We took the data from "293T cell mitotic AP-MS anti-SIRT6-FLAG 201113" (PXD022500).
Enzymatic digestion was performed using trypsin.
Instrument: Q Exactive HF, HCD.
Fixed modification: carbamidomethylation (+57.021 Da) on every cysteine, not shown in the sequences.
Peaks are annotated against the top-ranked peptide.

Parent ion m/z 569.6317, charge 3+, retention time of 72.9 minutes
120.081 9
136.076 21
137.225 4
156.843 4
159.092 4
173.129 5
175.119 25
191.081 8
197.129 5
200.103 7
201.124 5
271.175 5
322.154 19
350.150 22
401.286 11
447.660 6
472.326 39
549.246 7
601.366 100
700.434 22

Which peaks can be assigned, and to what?
175.119 y1 +R, 401.286 y3 +LL, 472.326 y4 +A, 601.366 y5 +E, 700.434 y6 +V, 350.150 b2 +YW, 549.246 b4 +AQ, 271.175 y2-NH3, 322.154 a2, 173.129 internal-TV-CO, 200.103 internal-AQ, 201.124 internal-TV, 136.076 imm Y, 159.092 imm W

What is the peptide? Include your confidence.
YWAQLDETVEALLR (0.99)

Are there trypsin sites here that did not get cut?
Missed sites: 0.